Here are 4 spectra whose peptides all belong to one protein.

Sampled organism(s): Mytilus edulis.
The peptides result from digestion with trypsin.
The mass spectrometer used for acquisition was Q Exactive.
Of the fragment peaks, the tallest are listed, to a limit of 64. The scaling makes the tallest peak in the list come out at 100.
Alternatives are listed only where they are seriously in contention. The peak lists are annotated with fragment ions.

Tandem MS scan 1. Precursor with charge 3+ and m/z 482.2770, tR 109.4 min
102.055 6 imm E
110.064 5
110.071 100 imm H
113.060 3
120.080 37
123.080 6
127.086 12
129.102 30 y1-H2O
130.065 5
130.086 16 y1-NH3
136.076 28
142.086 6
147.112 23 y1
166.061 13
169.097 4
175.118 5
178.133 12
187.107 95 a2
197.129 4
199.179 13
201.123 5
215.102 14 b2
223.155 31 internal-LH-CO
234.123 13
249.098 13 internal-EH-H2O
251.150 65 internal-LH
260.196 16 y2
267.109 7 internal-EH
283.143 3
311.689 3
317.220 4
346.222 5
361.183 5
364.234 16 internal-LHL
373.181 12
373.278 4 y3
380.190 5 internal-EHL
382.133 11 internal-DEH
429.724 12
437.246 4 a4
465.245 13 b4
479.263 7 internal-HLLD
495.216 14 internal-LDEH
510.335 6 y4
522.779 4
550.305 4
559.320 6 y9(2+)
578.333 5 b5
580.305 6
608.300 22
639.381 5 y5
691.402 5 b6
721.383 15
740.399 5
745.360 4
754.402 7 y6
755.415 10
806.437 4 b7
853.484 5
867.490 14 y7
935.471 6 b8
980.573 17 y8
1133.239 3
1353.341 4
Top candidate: DVLHLLDEHLLK [confident]

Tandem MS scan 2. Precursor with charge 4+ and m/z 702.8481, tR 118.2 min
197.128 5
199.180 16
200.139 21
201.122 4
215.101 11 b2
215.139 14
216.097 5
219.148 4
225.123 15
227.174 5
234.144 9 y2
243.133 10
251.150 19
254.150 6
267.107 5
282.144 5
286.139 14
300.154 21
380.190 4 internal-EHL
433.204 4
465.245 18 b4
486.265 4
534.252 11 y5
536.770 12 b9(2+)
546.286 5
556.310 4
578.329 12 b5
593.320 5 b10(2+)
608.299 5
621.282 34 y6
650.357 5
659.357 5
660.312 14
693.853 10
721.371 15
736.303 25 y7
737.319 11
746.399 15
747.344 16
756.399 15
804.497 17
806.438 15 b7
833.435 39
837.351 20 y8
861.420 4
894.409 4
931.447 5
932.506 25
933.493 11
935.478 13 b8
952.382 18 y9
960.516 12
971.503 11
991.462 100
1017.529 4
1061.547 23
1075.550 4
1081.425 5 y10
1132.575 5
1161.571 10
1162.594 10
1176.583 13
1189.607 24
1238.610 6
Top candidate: DVLHLLDEHLLKEATEDTDSGNESK [fairly confident]

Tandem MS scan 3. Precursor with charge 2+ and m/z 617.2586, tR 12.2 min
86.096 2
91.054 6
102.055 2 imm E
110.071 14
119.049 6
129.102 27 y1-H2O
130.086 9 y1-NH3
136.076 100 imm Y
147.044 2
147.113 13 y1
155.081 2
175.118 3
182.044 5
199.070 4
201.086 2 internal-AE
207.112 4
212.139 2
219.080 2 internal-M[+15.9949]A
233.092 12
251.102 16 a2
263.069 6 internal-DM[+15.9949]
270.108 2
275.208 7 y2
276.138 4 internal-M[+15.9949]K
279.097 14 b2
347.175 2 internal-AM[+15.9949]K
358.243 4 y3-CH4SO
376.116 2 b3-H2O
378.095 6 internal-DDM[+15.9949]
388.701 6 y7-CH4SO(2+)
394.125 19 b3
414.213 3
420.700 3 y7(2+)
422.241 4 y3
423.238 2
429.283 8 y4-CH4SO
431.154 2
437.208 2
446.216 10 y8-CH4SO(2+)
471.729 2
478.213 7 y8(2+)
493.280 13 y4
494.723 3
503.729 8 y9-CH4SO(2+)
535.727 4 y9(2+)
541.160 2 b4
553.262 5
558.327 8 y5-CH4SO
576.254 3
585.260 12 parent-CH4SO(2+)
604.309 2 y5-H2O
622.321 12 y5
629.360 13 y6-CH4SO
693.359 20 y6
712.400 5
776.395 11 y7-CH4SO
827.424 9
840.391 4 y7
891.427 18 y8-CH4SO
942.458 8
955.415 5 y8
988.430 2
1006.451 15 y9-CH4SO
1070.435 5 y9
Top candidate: YDDM[+15.9949]AEAM[+15.9949]KK [confident]

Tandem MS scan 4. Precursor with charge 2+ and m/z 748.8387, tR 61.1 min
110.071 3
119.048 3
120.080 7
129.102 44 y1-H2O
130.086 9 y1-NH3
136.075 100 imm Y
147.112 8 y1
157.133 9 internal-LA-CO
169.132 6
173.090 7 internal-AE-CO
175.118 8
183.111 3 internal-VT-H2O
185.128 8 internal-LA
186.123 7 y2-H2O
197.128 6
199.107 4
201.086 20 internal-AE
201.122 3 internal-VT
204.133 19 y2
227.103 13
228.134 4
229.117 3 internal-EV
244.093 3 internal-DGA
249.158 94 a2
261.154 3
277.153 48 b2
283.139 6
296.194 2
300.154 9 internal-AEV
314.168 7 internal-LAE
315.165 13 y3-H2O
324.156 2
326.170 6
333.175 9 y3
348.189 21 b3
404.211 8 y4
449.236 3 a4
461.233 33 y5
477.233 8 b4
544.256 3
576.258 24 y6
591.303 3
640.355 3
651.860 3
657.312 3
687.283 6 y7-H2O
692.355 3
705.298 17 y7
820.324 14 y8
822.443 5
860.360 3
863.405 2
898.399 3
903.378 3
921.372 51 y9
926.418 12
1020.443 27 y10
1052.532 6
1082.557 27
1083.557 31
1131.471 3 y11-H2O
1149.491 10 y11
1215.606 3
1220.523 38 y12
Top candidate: YLAEVTDEDGAEGK [confident]

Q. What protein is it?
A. YWHAB_Q_Z (MEDL_691, A0A8S3PR18).

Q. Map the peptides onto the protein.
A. YDDMAEAMKK (26-35), DVLHLLDEHLLK (103-114), DVLHLLDEHLLKEATEDTDSGNESK (103-127), YLAEVTDEDGAEGK (140-153).

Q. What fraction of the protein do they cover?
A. 19%, that is 49 of 260 residues.